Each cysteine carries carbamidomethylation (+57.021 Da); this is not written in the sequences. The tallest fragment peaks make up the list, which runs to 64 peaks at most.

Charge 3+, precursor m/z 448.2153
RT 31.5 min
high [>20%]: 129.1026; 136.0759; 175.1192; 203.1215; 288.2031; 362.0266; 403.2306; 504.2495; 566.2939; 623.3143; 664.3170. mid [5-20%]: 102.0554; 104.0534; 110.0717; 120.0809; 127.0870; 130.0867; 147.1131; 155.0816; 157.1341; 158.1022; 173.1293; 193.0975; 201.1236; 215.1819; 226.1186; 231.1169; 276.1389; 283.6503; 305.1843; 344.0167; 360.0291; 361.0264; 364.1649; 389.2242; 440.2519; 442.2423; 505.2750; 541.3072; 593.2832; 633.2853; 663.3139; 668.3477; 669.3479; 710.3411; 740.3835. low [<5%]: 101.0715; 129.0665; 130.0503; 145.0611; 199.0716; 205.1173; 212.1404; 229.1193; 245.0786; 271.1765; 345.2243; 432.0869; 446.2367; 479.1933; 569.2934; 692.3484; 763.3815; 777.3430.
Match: KM[Oxidation]IDESGYDIR, 99%
Modifications: oxidation on M2; Molecular formula: C56H91N15O21S; Error: +0.4 ppm; Explained intensity: 52%; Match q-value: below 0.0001; Source protein: Ribulose-phosphate 3-epimerase (RPE, D8LBH8); Residues: 210-220; Precursor neutral mass: 1341.624 Da; Residues whose order the peaks leave open: K1-M2
Peak labels: 175.1192 y1, 288.2031 y2, 403.2306 y3, 566.2939 y4, 283.6503 y4^2, 623.3143 y5, 710.3411 y6, 276.1389 b2, 389.2242 b3, 504.2495 b4, 633.2853 b5, 777.3430 b7, 271.1765 y2-NH3, 212.1404 b2-CH4SO, 440.2519 b4-CH4SO, 569.2934 b5-CH4SO, 145.0611 int(SG), 201.1236 int(ID-CO), 229.1193 int(ID), 245.0786 int(DE), 102.0554 immonium E, 104.0534 immonium M, 136.0759 immonium Y

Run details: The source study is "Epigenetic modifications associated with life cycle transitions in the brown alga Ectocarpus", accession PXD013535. This one is from Ectocarpus siliculosus. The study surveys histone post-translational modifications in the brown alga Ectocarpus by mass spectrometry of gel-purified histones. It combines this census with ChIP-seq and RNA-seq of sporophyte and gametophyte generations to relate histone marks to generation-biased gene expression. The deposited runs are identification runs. Recorded for this sample: strain: Ec32; material: histones from isolated nuclei; extract: acid-extracted histones, SDS-PAGE gel band, protease digest. The digesting enzyme was trypsin. The peptide ions were fragmented by HCD; the mass spectrometer was Q Exactive HF-X.